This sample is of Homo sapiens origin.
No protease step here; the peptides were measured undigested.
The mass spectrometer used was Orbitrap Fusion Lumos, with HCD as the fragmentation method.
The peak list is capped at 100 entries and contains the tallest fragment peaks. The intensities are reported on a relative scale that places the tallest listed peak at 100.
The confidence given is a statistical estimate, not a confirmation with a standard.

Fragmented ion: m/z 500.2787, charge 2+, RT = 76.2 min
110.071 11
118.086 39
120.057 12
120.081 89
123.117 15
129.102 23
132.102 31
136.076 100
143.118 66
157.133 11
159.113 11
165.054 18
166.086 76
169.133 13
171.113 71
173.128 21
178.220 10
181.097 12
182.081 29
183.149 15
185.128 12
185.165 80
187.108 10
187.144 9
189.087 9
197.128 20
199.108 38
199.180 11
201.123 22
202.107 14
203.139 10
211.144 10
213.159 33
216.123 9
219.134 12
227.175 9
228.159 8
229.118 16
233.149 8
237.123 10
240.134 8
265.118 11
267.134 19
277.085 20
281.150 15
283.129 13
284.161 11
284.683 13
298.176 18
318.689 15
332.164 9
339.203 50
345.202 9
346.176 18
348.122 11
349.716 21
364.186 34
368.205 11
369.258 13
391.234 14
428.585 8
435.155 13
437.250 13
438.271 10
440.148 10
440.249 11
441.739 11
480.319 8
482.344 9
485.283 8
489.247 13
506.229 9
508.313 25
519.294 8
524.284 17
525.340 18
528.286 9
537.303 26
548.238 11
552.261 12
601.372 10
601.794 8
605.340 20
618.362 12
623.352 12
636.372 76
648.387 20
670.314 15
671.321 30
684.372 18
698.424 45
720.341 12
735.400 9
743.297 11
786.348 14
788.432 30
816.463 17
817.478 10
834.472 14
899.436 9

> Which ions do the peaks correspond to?
120.081 → immonium F
166.086 → y1
169.133 → a2
197.128 → b2
267.134 → y2
298.176 → b3
339.203 → int PIQ
346.176 → y3-H2O
364.186 → y3
440.249 → int TPIQ
480.319 → a5
508.313 → b5
537.303 → int PTPIQ
618.362 → b6-H2O
636.372 → b6
684.372 → y6-H2O
816.463 → b8-H2O
834.472 → b8

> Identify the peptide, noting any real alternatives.
VPTPIQPTF
Estimated confidence: high